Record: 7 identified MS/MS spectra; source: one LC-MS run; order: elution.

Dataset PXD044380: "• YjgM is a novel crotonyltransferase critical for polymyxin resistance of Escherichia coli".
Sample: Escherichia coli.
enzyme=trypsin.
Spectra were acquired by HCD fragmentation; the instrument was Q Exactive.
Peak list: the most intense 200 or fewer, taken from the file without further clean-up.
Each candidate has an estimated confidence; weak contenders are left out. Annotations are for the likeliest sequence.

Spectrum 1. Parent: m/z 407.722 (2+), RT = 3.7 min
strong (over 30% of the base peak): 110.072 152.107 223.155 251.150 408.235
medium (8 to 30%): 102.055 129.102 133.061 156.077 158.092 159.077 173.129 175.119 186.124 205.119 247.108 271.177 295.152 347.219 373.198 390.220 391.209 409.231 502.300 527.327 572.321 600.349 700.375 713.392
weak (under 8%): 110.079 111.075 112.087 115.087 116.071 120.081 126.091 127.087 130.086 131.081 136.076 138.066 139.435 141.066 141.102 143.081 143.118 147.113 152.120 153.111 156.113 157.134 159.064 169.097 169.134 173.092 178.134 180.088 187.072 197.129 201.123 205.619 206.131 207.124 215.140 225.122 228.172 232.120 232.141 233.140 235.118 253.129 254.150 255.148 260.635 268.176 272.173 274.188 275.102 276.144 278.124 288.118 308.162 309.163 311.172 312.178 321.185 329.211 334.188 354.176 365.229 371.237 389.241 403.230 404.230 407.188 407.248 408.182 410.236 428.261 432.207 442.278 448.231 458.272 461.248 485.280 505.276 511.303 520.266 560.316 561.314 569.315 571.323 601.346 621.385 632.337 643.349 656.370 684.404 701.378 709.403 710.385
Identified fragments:
ion	m/z
imm(E)	102.055
imm(R-NH3)	112.087
a2	131.081
b2-H2O	141.066
y1-NH3	158.092
b2	159.077
y1	175.119
y2	232.141
b3	288.118
y3	428.261
y4	527.327
y5	656.370
y6	713.392
Assignment: TGEVK[+68.0262]GR, 90%
Elemental formula: C34H59N11O12 | Monoisotopic mass: 813.4345 Da | Share of listed intensity explained: 13% | Bonds covered: 6 of 6 | Protein: Uncharacterized protein YncE (yncE, Q8X9X2)

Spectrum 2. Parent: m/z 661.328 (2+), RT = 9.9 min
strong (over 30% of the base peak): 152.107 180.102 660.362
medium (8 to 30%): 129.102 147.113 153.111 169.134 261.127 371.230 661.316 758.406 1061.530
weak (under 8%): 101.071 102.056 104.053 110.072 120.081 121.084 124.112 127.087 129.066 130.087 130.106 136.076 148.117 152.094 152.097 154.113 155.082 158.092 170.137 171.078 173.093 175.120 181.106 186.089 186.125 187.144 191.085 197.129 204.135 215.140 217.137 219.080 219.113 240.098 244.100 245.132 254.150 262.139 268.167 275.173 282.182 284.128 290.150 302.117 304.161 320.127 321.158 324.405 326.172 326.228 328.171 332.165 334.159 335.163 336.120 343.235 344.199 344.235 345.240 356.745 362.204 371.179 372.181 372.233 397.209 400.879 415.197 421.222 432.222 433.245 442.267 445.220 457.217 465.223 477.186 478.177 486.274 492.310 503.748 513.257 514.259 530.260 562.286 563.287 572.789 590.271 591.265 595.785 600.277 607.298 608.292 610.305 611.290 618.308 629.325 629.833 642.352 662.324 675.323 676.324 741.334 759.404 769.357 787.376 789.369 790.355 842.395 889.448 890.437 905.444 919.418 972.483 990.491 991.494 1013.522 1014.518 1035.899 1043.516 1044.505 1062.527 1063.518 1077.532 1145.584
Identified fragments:
ion	m/z
imm(E)	102.056
imm(M)	104.053
y1-H2O	129.102
y1-NH3	130.087
y1-H2O isotope	130.106
y1	147.113
y1 isotope	148.117
y2-H2O	186.125
b2-CH4SO	197.129
y2	204.135
b2	261.127
b3-CH4SO	268.167
y3	275.173
internal-M[+15.9949]AT-H2O	302.117
internal-M[+15.9949]AT	320.127
b3	332.165
y4-H2O	344.199
y4	362.204
internal-K[+68.0262]EA	397.209
b4-H2O	415.197
y5	433.245
y6	562.286
y6 isotope	563.287
y11-H2O^2+	595.785
y7	758.406
y7 isotope	759.404
y8	889.448
y9-H2O	972.483
y9	990.491
y9 isotope	991.494
y10-H2O	1043.516
y10-NH3	1044.505
y10	1061.530
y10 isotope	1062.527
Assignment: LM[+15.9949]ATMK[+68.0262]EASAGK, 99%
Elemental formula: C55H96N14O19S2 | Monoisotopic mass: 1320.6418 Da | Share of listed intensity explained: 25% | Bonds covered: 10 of 11 | Protein: Large ribosomal subunit protein uL10 (rplJ, P0A7J5)

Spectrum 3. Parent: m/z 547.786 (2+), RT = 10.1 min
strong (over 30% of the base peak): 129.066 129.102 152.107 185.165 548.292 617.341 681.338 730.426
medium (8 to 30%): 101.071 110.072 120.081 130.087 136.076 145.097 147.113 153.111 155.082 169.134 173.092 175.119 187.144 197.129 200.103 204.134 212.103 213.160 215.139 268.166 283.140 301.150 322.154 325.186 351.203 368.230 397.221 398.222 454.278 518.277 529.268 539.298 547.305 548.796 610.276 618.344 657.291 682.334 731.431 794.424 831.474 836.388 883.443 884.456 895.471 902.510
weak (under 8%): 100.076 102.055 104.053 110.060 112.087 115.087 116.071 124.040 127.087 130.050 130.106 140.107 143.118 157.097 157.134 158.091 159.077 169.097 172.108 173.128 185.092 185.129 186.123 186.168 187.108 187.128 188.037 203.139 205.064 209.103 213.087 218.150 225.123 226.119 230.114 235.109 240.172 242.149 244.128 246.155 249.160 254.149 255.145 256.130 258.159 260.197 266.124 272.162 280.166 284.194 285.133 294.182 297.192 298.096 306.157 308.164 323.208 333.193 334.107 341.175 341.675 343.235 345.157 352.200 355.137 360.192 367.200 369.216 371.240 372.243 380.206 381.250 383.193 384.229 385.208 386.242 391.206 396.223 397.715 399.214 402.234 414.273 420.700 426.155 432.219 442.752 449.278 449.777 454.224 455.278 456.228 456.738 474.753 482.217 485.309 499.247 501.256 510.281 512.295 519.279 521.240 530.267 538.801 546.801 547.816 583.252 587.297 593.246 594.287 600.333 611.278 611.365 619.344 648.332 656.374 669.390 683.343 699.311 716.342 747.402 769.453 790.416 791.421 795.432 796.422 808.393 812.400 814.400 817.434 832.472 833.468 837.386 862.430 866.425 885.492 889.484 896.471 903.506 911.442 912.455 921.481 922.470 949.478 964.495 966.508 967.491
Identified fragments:
ion	m/z
a2	101.071
imm(M)	104.053
imm(R-NH3)	112.087
b2	129.066
imm(Y)	136.076
y1-NH3	158.091
a3	172.108
y1	175.119
b3	200.103
internal-AAT-H2O	226.119
internal-AAT	244.128
y2-CH4SO	258.159
b4-H2O	283.140
b4	301.150
y2	322.154
y4^2+	341.175
y4^2+ isotope	341.675
b5-H2O	396.223
y5^2+	397.715
y3-CH4SO	454.278
y3-CH4SO isotope	455.278
y7-H2O^2+	474.753
y3	518.277
y3 isotope	519.279
y4-CH4SO	617.341
y4-CH4SO isotope	618.344
y4-CH4SO 2nd isotope	619.344
y4	681.338
y5-CH4SO	730.426
y5-CH4SO isotope	731.431
y5	794.424
y5 isotope	795.432
y6-CH4SO	831.474
y6-CH4SO isotope	832.472
y6	895.471
y6 isotope	896.471
y7-CH4SO	902.510
y7-CH4SO isotope	903.506
y7-NH3	949.478
y7	966.508
Assignment: GAATLYK[+68.0262]M[+15.9949]R, 99%
Elemental formula: C48H79N13O14S | Monoisotopic mass: 1093.5590 Da | Share of listed intensity explained: 33% | Bonds covered: 7 of 8 | Protein: Elongation factor P-like protein (yeiP, P0A6P0)

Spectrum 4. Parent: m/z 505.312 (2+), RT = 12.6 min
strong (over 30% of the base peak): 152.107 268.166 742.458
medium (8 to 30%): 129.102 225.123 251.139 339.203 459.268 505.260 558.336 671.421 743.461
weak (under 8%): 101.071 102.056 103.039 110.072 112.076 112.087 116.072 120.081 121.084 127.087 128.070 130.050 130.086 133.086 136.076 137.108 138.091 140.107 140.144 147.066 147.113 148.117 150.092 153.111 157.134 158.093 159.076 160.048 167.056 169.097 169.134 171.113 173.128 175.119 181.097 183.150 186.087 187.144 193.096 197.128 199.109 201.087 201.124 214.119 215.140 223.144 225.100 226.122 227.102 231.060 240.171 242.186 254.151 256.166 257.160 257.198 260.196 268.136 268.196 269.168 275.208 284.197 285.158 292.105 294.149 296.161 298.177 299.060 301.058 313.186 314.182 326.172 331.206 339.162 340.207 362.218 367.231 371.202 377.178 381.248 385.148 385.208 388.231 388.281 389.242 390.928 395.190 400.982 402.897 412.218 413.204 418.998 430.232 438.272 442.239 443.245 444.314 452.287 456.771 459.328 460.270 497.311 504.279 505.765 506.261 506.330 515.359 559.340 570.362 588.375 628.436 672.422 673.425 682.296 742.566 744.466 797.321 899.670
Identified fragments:
ion	m/z
imm(R-NH3)	112.087
y1-NH3	158.093
a1	169.134
internal-AV	171.113
y1	175.119
internal-AAA	214.119
a2	240.171
b2-NH3	251.139
internal-AAI	256.166
b2	268.166
b2 isotope	269.168
internal-AAVA	313.186
b3	339.203
b3 isotope	340.207
b4	438.272
y7	671.421
y7 isotope	672.422
y7 2nd isotope	673.425
y8	742.458
y8 isotope	743.461
y8 2nd isotope	744.466
Assignment: K[+68.0262]AAVAAAIAR, 90%
Elemental formula: C45H80N14O12 | Monoisotopic mass: 1008.6080 Da | Share of listed intensity explained: 41% | Bonds covered: 4 of 9 | Protein: Ion-translocating oxidoreductase complex subunit C (rsxC, P58324)

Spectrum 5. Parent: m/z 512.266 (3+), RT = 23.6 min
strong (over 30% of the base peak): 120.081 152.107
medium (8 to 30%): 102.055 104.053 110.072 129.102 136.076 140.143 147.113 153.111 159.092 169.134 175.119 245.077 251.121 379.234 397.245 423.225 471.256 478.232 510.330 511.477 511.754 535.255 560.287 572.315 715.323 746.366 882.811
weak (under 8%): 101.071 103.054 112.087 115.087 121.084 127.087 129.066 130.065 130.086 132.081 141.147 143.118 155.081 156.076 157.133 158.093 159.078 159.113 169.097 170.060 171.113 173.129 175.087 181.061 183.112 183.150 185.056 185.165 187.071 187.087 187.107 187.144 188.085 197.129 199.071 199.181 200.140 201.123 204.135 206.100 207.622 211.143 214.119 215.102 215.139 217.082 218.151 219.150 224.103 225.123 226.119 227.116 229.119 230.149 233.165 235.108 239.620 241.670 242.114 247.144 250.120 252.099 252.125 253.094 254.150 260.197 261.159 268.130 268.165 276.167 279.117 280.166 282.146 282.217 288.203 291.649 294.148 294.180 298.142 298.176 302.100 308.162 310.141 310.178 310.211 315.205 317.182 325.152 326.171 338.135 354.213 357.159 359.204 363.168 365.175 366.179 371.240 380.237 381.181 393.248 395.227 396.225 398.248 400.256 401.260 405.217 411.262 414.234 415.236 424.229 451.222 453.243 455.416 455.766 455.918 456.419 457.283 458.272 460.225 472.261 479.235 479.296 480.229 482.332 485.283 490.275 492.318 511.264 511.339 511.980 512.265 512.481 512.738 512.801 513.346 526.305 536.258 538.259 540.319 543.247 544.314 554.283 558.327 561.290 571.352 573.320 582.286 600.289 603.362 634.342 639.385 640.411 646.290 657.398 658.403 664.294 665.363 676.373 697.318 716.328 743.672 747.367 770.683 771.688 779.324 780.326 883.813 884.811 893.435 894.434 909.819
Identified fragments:
ion	m/z
imm(E)	102.055
imm(M)	104.053
imm(F)	120.081
imm(F) isotope	121.084
y1-H2O	129.102
y1-NH3	130.086
y1	147.113
a2	173.129
b2-H2O	183.112
b2	201.123
y4-CH4SO^2+	207.622
internal-GPS-H2O	224.103
y2-CH4SO	230.149
y4^2+	239.620
internal-GPS	242.114
y5^2+	268.130
y2	294.148
internal-DEG	302.100
y3-CH4SO	317.182
y3-H2O	363.168
b3-H2O	379.234
b3-H2O isotope	380.237
y3	381.181
internal-TK[+68.0262]I-H2O	393.248
b3	397.245
b3 isotope	398.248
internal-TK[+68.0262]I	411.262
y4-CH4SO	414.234
y4-CH4SO isotope	415.236
internal-K[+68.0262]IF	457.283
y4-H2O	460.225
y5-CH4SO	471.256
y5-CH4SO isotope	472.261
y4	478.232
y4 isotope	479.235
a4	482.332
b4-H2O	492.318
b4	510.330
p^3+	512.265
y5	535.255
y5 isotope	536.258
internal-TK[+68.0262]IF	558.327
b5-H2O	639.385
y6-H2O	646.290
b5	657.398
b5 isotope	658.403
y6	664.294
y7-CH4SO	715.323
y7-CH4SO isotope	716.328
y7	779.324
y7 isotope	780.326
Assignment: VTK[+68.0262]IFVDEGPSM[+15.9949]K, 99%
Elemental formula: C69H111N15O22S | Monoisotopic mass: 1533.7749 Da | Share of listed intensity explained: 34% | Bonds covered: 11 of 12 | Protein: Large ribosomal subunit protein uL22 (rplV, P61177)

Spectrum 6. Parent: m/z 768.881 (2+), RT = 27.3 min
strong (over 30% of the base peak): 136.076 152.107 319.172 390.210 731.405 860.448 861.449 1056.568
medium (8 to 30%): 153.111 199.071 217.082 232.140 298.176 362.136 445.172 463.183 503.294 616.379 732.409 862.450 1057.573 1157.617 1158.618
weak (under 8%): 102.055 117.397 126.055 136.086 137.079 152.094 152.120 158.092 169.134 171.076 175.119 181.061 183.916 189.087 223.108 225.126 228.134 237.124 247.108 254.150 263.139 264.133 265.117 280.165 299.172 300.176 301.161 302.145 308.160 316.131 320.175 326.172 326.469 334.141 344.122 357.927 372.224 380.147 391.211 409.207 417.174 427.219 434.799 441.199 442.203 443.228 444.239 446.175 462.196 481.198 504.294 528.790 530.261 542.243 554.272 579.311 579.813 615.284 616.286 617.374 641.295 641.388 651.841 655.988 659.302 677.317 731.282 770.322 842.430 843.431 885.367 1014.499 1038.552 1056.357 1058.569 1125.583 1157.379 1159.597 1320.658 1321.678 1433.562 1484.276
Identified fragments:
ion	m/z
a1	102.055
imm(Y)	136.076
imm(Y) isotope	137.079
y1-NH3	158.092
y1	175.119
a2	189.087
b2-H2O	199.071
b2	217.082
y2	232.140
internal-YT-CO	237.124
internal-YT-H2O	247.108
internal-YT	265.117
internal-TK[+68.0262]-H2O	280.165
internal-TK[+68.0262]	298.176
y3-H2O	301.161
y3-NH3	302.145
internal-K[+68.0262]E-H2O	308.160
y3	319.172
y3 isotope	320.175
internal-K[+68.0262]E	326.172
b3-H2O	362.136
b3	380.147
y4	390.210
y4 isotope	391.211
internal-TK[+68.0262]E-H2O	409.207
internal-TK[+68.0262]E	427.219
internal-K[+68.0262]ED	441.199
internal-K[+68.0262]ED isotope	442.203
b4-H2O	463.183
b4	481.198
y5	503.294
y5 isotope	504.294
y9^2+	528.790
internal-TK[+68.0262]ED	542.243
y10^2+	579.311
y10^2+ isotope	579.813
y6	616.379
y11-H2O^2+	651.841
b5-H2O	659.302
b5	677.317
y7	731.405
y7 isotope	732.409
y8-H2O	842.430
y8-H2O isotope	843.431
y8	860.448
y8 isotope	861.449
y8 2nd isotope	862.450
y9-H2O	1038.552
y9	1056.568
y9 isotope	1057.573
y9 2nd isotope	1058.569
y10	1157.617
y10 isotope	1158.618
Assignment: ESYTK[+68.0262]EDLLASGR, 99%
Elemental formula: C66H105N17O25 | Monoisotopic mass: 1535.7468 Da | Share of listed intensity explained: 75% | Bonds covered: 11 of 12 | Protein: 3-hydroxydecanoyl-[acyl-carrier-protein] dehydratase (fabA, P0A6Q4)

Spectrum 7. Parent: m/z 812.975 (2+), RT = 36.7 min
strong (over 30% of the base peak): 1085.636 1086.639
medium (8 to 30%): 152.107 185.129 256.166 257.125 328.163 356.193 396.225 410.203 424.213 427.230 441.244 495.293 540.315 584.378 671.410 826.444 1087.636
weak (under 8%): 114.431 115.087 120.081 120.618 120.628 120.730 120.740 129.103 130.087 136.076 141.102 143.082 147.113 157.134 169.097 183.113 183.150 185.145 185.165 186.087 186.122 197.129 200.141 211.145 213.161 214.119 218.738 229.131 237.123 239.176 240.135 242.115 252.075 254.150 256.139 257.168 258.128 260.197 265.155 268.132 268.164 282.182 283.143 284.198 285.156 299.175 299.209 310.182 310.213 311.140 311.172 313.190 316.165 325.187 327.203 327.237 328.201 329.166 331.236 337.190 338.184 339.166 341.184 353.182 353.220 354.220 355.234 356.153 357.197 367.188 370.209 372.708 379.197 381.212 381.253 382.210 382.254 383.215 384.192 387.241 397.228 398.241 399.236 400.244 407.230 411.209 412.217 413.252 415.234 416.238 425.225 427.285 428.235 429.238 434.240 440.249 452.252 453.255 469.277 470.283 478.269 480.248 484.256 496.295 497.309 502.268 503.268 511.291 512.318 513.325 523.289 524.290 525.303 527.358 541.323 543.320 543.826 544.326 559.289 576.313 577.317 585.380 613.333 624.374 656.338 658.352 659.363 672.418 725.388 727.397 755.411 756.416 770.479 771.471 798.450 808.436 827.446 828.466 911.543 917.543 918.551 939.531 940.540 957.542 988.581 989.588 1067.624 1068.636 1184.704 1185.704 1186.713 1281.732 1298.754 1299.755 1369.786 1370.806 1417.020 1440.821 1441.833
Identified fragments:
ion	m/z
internal-AA-CO	115.087
imm(F)	120.081
y1-H2O	129.103
y1-NH3	130.087
internal-PA-CO	141.102
internal-AA	143.082
y1	147.113
a2	157.134
internal-PA	169.097
b2	185.129
internal-AN	186.087
internal-NV-CO	186.122
internal-VP	197.129
internal-NV	214.119
internal-GK[+68.0262]	254.150
b3	256.166
internal-AAN	257.125
b3 isotope	257.168
internal-AAN isotope	258.128
y2	260.197
internal-K[+68.0262]A	268.164
internal-ANV	285.156
a4	299.209
internal-NVP	311.172
internal-PAF	316.165
internal-GK[+68.0262]A	325.187
b4	327.203
internal-AAAN	328.163
internal-AAAN isotope	329.166
y3	331.236
internal-SGK[+68.0262]	341.184
internal-AANV	356.193
internal-AANV isotope	357.197
internal-K[+68.0262]AL	381.253
internal-ANVP	382.210
internal-K[+68.0262]AL isotope	382.254
internal-ANVP isotope	383.215
internal-SGK[+68.0262]A	412.217
a5	413.252
internal-VPAF	415.234
internal-VPAF isotope	416.238
internal-VSGK[+68.0262]	440.249
b5	441.244
internal-PAFVS	502.268
internal-PAFVS isotope	503.268
a6	512.318
a6 isotope	513.325
b6-NH3	523.289
b6-NH3 isotope	524.290
y4	527.358
b6	540.315
b6 isotope	541.323
y10^2+	543.320
y10^2+ isotope	543.826
y10^2+ 2nd isotope	544.326
internal-PAFVSG	559.289
y5	584.378
y5 isotope	585.380
y6	671.410
y6 isotope	672.418
y7	770.479
y8	917.543
y8 isotope	918.551
y9	988.581
y9 isotope	989.588
y10-H2O	1067.624
y10-H2O isotope	1068.636
y10	1085.636
y10 isotope	1086.639
y10 2nd isotope	1087.636
y11	1184.704
y11 isotope	1185.704
y11 2nd isotope	1186.713
y12-NH3	1281.732
y12	1298.754
y12 isotope	1299.755
y13	1369.786
y14	1440.821
y14 isotope	1441.833
Assignment: IAAANVPAFVSGK[+68.0262]ALK, 99%
Elemental formula: C76H125N19O20 | Monoisotopic mass: 1623.9348 Da | Share of listed intensity explained: 67% | Bonds covered: 14 of 15 | Protein: DNA-binding protein HU-alpha (hupA, P0ACF2)